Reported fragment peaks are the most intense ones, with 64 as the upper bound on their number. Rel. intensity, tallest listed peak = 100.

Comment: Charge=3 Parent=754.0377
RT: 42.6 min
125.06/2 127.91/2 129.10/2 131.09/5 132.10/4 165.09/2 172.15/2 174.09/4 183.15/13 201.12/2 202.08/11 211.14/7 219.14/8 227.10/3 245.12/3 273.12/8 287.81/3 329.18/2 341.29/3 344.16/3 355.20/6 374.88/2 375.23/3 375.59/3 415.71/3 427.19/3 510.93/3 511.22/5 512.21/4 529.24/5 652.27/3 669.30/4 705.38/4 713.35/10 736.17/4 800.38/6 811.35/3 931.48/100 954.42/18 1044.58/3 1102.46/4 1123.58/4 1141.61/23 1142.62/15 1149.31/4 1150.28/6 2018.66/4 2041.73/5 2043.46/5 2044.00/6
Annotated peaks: 132.10 [y1+], 219.14 [y2+], 705.38 [y6+], 931.48 [y8+], 1141.61 [y10+], 202.08 [b2+], 273.12 [b3+], 344.16 [b4+], 529.24 [b6+], 201.12 [y2-H2O+], 511.22 [b6-H2O+], 512.21 [b6-NH3+], 669.30 [b8-H2O+], 1102.46 [b12-NH3+], 174.09 [a2+], 245.12 [a3+], 183.15 [internal PL-CO], 211.14 [internal PL], 227.10 [internal EP], 355.20 [internal PEK], 713.35 [internal PEKTQE]
Likeliest peptide: NSAANASATTTEPLPEKTQESL
Assignment confidence: 90%
Formula: C93H154N26O39 | Precursor error: +2.0 ppm | Protein match: Tumor protein D52 (TPD52, P55327)

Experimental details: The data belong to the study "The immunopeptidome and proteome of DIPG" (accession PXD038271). The biological source of the sample is Homo sapiens. Conditions of this sample: strain: SU-DIPG38; material: cultured cells; health: diffuse intrinsic pontine glioma; medium: tumor stem medium; extract: HLA-A2 peptide pull-down (BB7.2); method: Q Exactive Plus, nanoLC-MS/MS DDA. Enzyme field: none; sample not digested.